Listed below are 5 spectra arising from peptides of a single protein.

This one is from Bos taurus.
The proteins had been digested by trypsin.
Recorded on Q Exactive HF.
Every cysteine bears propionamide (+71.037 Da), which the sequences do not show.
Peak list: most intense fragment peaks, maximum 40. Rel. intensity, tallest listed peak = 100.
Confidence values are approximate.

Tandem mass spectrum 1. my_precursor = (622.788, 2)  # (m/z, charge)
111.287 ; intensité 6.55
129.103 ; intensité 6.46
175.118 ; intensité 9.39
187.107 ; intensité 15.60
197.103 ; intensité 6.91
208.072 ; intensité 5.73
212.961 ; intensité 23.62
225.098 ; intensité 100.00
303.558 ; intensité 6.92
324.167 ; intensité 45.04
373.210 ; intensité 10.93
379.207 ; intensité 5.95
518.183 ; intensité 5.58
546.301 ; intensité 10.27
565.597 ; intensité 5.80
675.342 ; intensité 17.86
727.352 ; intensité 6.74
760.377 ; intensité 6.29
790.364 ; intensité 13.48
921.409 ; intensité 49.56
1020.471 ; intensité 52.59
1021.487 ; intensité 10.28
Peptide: SHVMDEATAQR, confident
Annotated peaks: y1 = 175.118 | y5 = 546.301 | y6 = 675.342 | y7 = 790.364 | y8 = 921.409 | y9 = 1020.471 | b2 = 225.098 | b3 = 324.167 | a2 = 197.103

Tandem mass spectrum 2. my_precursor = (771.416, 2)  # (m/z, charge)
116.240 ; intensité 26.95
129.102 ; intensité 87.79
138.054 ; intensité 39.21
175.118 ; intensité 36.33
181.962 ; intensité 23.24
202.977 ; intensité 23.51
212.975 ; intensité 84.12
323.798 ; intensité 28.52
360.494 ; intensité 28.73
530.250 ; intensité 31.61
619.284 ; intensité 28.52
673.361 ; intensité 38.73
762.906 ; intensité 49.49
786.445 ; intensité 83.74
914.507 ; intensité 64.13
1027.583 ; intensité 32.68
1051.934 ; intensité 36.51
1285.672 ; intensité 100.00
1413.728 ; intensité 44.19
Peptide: KQEELQLLEQQR, confident
Annotated peaks: y1 = 175.118 | y5 = 673.361 | y6 = 786.445 | y7 = 914.507 | y8 = 1027.583 | y10 = 1285.672 | y11 = 1413.728 | precursor-NH3++ = 762.906

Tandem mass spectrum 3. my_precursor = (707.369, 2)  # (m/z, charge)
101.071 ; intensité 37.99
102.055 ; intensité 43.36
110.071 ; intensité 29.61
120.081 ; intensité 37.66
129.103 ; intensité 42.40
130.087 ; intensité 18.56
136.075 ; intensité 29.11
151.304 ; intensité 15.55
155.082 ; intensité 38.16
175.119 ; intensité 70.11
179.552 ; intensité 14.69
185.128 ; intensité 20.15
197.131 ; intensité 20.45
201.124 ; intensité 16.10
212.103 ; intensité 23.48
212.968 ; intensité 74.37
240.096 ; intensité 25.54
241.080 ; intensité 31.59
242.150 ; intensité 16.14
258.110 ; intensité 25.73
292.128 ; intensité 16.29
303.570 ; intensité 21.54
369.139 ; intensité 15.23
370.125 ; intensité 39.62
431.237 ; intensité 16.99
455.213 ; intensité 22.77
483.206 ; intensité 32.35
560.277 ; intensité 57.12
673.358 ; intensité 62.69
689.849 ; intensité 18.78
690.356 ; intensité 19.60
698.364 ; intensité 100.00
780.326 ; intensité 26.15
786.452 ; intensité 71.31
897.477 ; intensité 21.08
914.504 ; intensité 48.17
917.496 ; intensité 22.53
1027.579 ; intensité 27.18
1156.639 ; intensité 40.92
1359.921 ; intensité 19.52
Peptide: QEELQLLEQQR, confident
Annotated peaks: y1 = 175.119 | y3 = 431.237 | y4 = 560.277 | y5 = 673.358 | y6 = 786.452 | y7 = 914.504 | y8 = 1027.579 | y9 = 1156.639 | b2 = 258.110 | y7-NH3 = 897.477 | b2-H2O = 240.096 | b2-NH3 = 241.080 | b3-H2O = 369.139 | b3-NH3 = 370.125 | b4-NH3 = 483.206 | a1 = 101.071 | precursor-H2O++ = 698.364 | int(LQ) = 242.150 | E immonium = 102.055

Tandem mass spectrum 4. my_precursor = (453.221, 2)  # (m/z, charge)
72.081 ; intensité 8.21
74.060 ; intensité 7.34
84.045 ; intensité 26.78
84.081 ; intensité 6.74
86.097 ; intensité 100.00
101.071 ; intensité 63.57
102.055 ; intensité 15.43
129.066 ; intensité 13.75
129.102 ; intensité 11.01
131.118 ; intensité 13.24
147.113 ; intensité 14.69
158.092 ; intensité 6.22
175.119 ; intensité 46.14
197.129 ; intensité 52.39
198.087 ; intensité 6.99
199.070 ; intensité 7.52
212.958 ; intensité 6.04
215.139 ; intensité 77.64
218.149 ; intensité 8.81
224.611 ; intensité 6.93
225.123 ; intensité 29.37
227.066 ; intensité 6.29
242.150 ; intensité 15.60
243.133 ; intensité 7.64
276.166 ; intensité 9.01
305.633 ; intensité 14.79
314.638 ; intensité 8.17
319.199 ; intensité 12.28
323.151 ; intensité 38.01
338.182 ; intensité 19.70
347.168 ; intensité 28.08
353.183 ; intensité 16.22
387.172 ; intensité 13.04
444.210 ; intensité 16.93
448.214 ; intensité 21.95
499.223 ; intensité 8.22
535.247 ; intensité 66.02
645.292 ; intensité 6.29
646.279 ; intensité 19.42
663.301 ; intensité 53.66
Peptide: EIQSTGDR, confident
Annotated peaks: y1 = 175.119 | y3 = 347.168 | y4 = 448.214 | y4++ = 224.611 | y5 = 535.247 | y6 = 663.301 | b2 = 243.133 | y1-NH3 = 158.092 | y6-H2O = 645.292 | y6-NH3 = 646.279 | y6-H2O++ = 323.151 | b2-H2O = 225.123 | b3-H2O = 353.183 | a1 = 102.055 | a2 = 215.139 | precursor-H2O++ = 444.210 | int(IQ) = 242.150 | T immonium = 74.060 | E-H2O immonium = 84.045 | L/I immonium = 86.097 | Q immonium = 101.071

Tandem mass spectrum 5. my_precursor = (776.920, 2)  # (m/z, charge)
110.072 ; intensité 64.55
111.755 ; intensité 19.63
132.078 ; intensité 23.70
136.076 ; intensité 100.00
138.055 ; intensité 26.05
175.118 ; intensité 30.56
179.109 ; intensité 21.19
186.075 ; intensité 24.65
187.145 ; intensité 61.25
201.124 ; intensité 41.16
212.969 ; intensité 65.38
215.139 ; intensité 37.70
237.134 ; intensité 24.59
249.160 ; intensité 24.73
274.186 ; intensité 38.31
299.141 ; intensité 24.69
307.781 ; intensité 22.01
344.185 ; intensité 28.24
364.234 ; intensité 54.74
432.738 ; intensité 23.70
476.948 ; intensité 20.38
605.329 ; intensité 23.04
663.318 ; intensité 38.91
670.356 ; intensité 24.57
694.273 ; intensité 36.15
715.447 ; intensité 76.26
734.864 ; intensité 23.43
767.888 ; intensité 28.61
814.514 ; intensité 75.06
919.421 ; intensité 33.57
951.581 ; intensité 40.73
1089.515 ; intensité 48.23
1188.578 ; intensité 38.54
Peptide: TLEEEHVTVVQLR, confident
Annotated peaks: y1 = 175.118 | y6 = 715.447 | y7 = 814.514 | y8 = 951.581 | y10++ = 605.329 | b2 = 215.139 | b3 = 344.185 | a2 = 187.145 | H immonium = 110.072

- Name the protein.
  Plectin (PLEC, A0A3Q1MRS3).